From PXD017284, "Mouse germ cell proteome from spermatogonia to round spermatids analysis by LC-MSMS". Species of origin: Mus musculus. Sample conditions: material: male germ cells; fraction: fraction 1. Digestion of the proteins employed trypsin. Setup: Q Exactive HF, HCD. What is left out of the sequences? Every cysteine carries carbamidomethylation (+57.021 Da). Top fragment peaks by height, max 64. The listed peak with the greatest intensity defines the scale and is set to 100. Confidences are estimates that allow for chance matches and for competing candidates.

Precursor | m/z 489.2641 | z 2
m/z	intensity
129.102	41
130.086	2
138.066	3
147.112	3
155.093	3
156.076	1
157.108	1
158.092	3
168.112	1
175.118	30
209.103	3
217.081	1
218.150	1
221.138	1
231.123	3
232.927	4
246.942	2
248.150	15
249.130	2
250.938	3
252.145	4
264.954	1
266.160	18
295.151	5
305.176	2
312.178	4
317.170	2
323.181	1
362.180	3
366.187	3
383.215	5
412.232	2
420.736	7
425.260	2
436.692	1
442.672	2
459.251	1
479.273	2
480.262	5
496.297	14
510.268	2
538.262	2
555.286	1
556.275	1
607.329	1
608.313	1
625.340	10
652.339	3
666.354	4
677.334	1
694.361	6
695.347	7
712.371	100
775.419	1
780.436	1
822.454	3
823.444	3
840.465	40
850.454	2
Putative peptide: HKETVAHR
Estimated confidence: 75%
Peak labels: 157.108 [y1-H2O], 158.092 [y1-NH3], 175.118 [y1], 209.103 [AH internal], 248.150 [b2-H2O], 266.160 [b2], 295.151 [y2-NH3], 312.178 [y2], 366.187 [y3-NH3], 383.215 [y3], 420.736 [y7++], 480.262 [precursor-H2O++], 666.354 [b6], 694.361 [y6-H2O], 695.347 [y6-NH3], 712.371 [y6], 822.454 [y7-H2O], 823.444 [y7-NH3], 840.465 [y7]